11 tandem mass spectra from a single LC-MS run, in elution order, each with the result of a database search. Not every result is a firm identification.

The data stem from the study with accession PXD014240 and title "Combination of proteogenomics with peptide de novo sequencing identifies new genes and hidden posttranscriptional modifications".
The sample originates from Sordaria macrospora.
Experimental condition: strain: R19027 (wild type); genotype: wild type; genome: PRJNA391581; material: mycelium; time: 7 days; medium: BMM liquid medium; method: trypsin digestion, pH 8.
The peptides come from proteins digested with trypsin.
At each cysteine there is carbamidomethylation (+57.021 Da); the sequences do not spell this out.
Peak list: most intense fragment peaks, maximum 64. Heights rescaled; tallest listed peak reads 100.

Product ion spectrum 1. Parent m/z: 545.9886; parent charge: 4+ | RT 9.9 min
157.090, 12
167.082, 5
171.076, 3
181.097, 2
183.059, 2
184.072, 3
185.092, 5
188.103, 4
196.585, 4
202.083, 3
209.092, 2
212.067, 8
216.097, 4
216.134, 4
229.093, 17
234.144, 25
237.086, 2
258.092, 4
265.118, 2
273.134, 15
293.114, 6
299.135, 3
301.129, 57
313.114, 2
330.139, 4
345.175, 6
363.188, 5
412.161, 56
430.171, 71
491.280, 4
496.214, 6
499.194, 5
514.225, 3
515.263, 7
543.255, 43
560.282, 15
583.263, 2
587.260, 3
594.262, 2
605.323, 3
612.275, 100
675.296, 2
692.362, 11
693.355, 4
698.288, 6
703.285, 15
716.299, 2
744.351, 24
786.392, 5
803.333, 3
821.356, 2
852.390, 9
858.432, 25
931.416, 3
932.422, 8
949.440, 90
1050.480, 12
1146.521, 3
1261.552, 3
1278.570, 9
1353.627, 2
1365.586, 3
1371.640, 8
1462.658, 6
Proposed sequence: not identified
Neutral mass: 2179.925 Da

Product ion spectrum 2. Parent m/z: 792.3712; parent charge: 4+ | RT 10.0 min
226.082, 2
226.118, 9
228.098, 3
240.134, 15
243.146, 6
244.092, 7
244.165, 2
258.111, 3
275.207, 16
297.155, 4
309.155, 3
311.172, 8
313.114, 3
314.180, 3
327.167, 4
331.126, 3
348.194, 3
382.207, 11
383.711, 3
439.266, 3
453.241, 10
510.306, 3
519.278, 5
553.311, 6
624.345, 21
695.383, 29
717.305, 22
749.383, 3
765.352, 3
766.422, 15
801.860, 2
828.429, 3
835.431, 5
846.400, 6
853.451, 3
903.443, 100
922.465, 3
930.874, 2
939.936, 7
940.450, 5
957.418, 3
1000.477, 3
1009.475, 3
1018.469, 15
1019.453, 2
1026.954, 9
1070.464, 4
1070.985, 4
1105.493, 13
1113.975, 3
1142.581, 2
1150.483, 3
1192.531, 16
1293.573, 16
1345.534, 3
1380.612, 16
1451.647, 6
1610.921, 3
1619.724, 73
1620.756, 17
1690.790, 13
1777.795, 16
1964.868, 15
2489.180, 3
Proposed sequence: unidentified
Neutral mass: 3165.456 Da

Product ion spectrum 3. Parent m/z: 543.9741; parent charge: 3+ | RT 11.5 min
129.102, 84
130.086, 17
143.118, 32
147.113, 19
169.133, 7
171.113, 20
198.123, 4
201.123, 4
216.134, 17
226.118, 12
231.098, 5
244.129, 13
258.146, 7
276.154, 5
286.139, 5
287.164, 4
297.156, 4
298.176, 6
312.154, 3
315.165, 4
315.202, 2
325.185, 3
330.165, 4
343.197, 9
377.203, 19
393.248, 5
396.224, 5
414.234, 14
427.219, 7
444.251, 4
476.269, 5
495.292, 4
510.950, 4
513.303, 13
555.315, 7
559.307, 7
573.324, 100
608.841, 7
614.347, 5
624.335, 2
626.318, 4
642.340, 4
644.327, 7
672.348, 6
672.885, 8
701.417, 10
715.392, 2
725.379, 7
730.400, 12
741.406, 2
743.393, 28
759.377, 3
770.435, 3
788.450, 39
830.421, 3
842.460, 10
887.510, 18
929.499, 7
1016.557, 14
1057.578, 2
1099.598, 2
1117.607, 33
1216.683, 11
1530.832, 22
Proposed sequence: GEVVKVEIQLATTDK [30%] / GEVKVVEIQLATTDK [20%]
The order of two neighbouring residues is in doubt.
Neutral mass: 1628.900 Da
What each peak is for the first candidate: {"129.102": "y1-H2O", "130.086": "y1-NH3", "147.113": "y1", "244.129": "y2-H2O", "258.146": "a3", "286.139": "b3", "298.176": "b6-NH3++", "495.292": "b5-H2O", "513.303": "b5", "559.307": "y10++", "614.347": "y11-H2O++", "672.885": "y12++", "741.406": "b7", "759.377": "y7-NH3", "1099.598": "y10-H2O", "1117.607": "y10"}

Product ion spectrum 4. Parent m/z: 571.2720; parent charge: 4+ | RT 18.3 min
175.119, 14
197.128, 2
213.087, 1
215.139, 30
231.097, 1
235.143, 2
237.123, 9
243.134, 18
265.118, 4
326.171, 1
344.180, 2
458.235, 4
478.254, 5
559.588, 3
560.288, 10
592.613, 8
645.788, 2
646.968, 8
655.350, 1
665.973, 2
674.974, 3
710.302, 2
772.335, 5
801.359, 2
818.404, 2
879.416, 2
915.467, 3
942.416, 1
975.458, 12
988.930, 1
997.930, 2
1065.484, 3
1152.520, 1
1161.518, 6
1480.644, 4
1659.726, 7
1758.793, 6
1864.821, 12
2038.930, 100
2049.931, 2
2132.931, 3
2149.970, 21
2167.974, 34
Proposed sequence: LETYVTREEGESVNDRNDR [99%]
Mods: none; Neutral mass: 2281.059 Da
What each peak is: {"175.119": "y1", "215.139": "a2", "243.134": "b2", "326.171": "b3-H2O", "344.180": "b3", "559.588": "y14+++", "560.288": "y4", "592.613": "y15+++", "645.788": "y11++", "646.968": "y16+++", "710.302": "y12++", "772.335": "y6-NH3", "879.416": "y15-H2O++", "975.458": "y8", "1161.518": "y10", "1659.726": "y14-NH3", "1758.793": "y15-NH3"}

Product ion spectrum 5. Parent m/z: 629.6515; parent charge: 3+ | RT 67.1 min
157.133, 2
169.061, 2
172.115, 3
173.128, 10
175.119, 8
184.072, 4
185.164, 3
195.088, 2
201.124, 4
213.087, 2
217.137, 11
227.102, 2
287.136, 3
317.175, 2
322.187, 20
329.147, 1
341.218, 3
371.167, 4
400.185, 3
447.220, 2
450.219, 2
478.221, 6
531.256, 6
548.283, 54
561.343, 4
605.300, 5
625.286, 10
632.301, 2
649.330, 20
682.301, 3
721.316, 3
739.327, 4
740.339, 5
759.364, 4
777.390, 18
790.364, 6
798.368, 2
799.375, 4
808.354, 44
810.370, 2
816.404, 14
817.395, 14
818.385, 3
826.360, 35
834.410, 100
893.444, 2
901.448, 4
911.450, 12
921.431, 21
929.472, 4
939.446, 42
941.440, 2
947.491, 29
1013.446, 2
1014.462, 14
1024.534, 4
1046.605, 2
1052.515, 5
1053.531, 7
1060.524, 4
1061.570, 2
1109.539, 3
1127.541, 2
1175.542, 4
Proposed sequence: HGPWFGGSLLGQTPEFR at M+1 [90%]
Mods: none; Neutral mass: 1885.933 Da (M+1 peak)
What each peak is: {"173.128": "int. SL-CO", "175.119": "y1", "195.088": "b2", "201.124": "int. SL", "227.102": "int. PE", "287.136": "int. GQT", "322.187": "y2", "478.221": "b4", "531.256": "y4-NH3", "548.283": "y4", "625.286": "b5", "632.301": "y5-NH3", "649.330": "y5", "682.301": "b6", "721.316": "b7-H2O", "739.327": "b7", "777.390": "y6", "798.368": "a8", "799.375": "a8 13C", "808.354": "b8-H2O", "816.404": "y7-H2O", "826.360": "b8", "834.410": "y7", "911.450": "a9", "921.431": "b9-H2O", "929.472": "y8-H2O", "939.446": "b9", "947.491": "y8", "1024.534": "a10", "1052.515": "b10", "1109.539": "b11"}

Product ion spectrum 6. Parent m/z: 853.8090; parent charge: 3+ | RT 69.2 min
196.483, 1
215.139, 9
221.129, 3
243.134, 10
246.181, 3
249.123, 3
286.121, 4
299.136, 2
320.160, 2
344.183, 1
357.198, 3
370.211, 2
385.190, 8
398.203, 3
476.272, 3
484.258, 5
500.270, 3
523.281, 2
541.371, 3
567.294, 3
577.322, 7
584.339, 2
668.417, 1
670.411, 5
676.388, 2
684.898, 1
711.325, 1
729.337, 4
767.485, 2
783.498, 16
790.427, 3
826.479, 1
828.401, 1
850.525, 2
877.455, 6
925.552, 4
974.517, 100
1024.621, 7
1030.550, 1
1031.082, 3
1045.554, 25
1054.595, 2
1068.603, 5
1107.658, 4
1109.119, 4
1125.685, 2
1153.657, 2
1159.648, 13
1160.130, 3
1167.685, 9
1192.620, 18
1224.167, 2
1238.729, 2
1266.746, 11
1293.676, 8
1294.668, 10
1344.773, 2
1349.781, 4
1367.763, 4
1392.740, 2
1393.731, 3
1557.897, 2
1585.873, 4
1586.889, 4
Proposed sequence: unassigned
Neutral mass: 2558.405 Da

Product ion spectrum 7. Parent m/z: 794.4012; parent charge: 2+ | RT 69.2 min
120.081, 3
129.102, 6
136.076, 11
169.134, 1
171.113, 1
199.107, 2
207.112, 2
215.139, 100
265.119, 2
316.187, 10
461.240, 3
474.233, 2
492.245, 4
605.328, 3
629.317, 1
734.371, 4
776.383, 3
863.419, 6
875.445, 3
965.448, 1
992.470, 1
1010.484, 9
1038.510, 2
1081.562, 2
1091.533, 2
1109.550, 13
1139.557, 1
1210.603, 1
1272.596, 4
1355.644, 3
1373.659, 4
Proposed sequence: none found
Neutral mass: 1586.788 Da

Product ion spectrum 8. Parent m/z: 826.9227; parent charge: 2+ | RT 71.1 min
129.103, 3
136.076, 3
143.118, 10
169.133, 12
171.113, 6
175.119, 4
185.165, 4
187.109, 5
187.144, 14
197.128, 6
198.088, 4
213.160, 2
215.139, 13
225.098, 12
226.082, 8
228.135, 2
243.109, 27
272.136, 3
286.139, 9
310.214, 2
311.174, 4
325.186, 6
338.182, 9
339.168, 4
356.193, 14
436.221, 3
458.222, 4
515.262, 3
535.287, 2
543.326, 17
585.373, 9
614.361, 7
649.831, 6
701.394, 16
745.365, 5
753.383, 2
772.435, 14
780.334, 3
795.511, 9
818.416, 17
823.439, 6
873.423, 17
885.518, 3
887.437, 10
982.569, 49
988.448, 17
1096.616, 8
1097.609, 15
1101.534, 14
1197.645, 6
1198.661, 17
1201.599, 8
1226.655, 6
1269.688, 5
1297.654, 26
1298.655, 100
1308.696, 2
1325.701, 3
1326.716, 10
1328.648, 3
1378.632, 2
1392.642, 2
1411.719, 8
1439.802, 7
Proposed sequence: no peptide assigned
Neutral mass: 1651.831 Da
A peptide near this m/z would explain some peaks: TILGATNPLASAPGTIR [z=2] - y1 175.119, b2 215.139, y5 543.326, y6 614.361, y7 701.394, y8 772.435, y9 885.518, y10 982.569, y11 1096.616

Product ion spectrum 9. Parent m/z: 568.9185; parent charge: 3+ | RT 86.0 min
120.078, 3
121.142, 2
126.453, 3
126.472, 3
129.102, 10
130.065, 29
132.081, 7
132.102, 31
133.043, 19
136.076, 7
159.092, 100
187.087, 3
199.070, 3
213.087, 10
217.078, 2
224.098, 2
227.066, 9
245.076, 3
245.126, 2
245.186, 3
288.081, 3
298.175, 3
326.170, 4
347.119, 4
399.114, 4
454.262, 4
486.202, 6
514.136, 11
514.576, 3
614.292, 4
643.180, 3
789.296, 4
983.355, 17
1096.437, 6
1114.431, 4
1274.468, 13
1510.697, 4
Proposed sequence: KKTGEDEFDDM[Oxidation]FGGL [35%]
Neutral mass: 1703.734 Da
What each peak is: {"120.078": "F immonium", "129.102": "b2++", "132.102": "y1"}

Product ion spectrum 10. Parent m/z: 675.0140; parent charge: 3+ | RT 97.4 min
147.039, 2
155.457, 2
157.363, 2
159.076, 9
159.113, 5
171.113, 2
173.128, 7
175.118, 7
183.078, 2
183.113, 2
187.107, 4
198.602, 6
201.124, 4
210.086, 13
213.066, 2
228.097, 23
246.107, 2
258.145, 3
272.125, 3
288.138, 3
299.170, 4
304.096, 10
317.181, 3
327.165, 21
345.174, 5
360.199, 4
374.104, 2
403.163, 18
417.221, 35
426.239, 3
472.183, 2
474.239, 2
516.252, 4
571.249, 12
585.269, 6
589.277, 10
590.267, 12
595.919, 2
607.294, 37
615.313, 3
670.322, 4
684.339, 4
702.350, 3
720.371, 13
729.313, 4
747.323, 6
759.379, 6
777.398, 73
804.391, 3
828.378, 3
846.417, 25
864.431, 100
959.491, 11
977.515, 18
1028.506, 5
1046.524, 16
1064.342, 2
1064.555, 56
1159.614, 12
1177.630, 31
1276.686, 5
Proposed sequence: no confident match
Neutral mass: 2022.020 Da

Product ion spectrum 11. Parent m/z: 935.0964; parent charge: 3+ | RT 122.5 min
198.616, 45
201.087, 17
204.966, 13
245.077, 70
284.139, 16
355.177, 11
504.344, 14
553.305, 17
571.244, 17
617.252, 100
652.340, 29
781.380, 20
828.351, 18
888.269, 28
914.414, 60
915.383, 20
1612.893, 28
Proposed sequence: unassigned
Neutral mass: 2802.267 Da